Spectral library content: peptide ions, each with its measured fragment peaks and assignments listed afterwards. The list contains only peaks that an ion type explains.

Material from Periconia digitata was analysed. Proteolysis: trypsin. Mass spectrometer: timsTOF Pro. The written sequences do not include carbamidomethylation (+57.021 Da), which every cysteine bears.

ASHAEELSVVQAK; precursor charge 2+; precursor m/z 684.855
	[296.131] 0.017 [b3]
	[367.170] 0.010 [b4]
	[445.273] 0.013 [y4]
	[496.210] 0.014 [b5]
	[625.257] 0.019 [b6]
	[631.373] 0.021 [y6]
	[738.340] 0.029 [b7]
	[744.454] 0.030 [y7]
	[807.359] 0.018 [b8-18]
	[825.370] 0.017 [b8]
	[873.495] 0.053 [y8]
	[906.429] 0.018 [b9-18]
	[924.444] 0.017 [b9]
	[1002.542] 0.057 [y9]
	[1023.508] 0.019 [b10]
	[1073.574] 0.061 [y10]
	[1210.634] 0.152 [y11]
	[1297.663] 0.038 [y12]
	[1368.698] 1.000 [parent]
Probability correct: 99%

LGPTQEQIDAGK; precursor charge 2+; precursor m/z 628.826
	[275.168] 0.021 [y3]
	[351.197] 0.012 [b4-18]
	[390.194] 0.036 [y4]
	[503.277] 0.025 [y5]
	[534.766] 0.015 [y10-18^2]
	[620.319] 0.018 [parent-17^2]
	[626.317] 0.018 [b6]
	[631.335] 0.066 [y6]
	[737.338] 0.014 [b7-17]
	[742.365] 0.012 [y7-18]
	[754.368] 0.018 [b7]
	[760.379] 0.149 [y7]
	[867.454] 0.021 [b8]
	[871.413] 0.038 [y8-17]
	[888.439] 0.127 [y8]
	[971.467] 0.013 [y9-18]
	[972.469] 0.016 [y9-17]
	[982.480] 0.039 [b9]
	[989.486] 0.126 [y9]
	[1053.517] 0.020 [b10]
	[1086.539] 0.699 [y10]
	[1110.542] 0.010 [b11]
	[1125.544] 0.056 [y11-18]
	[1143.558] 0.362 [y11]
	[1256.638] 1.000 [parent]
Probability correct: 99%

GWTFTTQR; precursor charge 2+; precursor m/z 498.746
	[244.105] 0.023 [b2]
	[345.151] 0.028 [b3]
	[368.186] 0.034 [y6-18^2]
	[404.224] 0.035 [y3]
	[505.267] 0.227 [y4]
	[634.327] 0.082 [y5-18]
	[652.333] 0.251 [y5]
	[753.383] 1.000 [y6]
Probability correct: 95%

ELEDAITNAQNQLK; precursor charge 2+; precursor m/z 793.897
	[540.226] 0.223 [b5-18]
	[558.234] 0.963 [b5]
	[630.354] 0.196 [y5]
	[643.329] 0.304 [a6]
	[671.313] 0.512 [b6]
	[672.831] 0.541 [y12^2]
	[701.389] 0.165 [y6]
	[785.374] 0.457 [parent-17^2]
	[815.440] 0.267 [y7]
	[886.404] 0.224 [b8]
	[916.485] 0.777 [y8]
	[957.441] 1.000 [b9]
	[1012.534] 0.172 [y9-17]
	[1029.564] 0.336 [y9]
	[1100.606] 0.346 [y10]
	[1215.618] 0.749 [y11]
	[1440.699] 0.231 [b13]
Probability correct: 99%

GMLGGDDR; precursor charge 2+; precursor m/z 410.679
	[290.141] 0.077 [y2]
	[388.143] 0.018 [y3-17]
	[462.192] 0.102 [y4]
	[501.198] 0.020 [y5-18]
	[519.210] 0.824 [y5]
	[632.294] 1.000 [y6]
Probability correct: 95%